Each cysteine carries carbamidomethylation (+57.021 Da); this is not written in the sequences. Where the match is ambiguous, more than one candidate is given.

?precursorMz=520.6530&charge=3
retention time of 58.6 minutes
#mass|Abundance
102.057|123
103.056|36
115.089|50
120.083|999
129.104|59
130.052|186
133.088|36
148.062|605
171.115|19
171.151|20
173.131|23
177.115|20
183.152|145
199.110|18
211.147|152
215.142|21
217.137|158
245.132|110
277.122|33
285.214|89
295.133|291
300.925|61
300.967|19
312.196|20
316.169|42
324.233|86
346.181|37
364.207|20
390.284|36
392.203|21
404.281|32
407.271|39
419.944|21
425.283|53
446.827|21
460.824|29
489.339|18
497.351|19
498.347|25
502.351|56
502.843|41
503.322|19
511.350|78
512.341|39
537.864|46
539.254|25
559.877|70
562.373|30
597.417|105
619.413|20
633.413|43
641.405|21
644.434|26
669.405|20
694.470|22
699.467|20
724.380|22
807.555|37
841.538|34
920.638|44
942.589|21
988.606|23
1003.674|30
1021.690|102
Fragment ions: immonium E (102.057); immonium F (120.083); b2++ (129.104); y1-H2O+ (130.052); y1+ (148.062); int TP-CO (171.115); int PI-CO (183.152); int TP (199.110); int PI (211.147); int IT (215.142); int PF-CO (217.137); int PF (245.132); y2-H2O+ (277.122); y2+ (295.133); int ITP (312.196); int PII (324.233); int TPF (346.181); int PFF (392.203); b7++ (404.281); int PIIT (425.283); b8++ (460.824); b4+ (498.347); b9++ (511.350); y4+ (539.254); b10++ (559.877); b5+ (597.417); b11++ (633.413); int PIITPF (669.405); b6+ (694.470); b7+ (807.555); b8+ (920.638); b9-H2O+ (1003.674); b9+ (1021.690)
Leading candidate: KKQIVPIITPFFE (very strong, 99%)
Modified residues: none; Theoretical neutral mass: 1558.9123 Da; Precursor mass error: +15.9 ppm; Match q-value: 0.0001; Observed mass: 1558.937 Da; Residues whose order the peaks leave open: Q3-I4

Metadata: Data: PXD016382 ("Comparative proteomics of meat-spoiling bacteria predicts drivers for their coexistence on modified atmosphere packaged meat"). Conditions of this sample: material: bacterial cells; medium: meat simulation medium; time: exponential growth phase. Cleaved with trypsin. Instrument used: Q Exactive HF-X. Fragmentation used: HCD.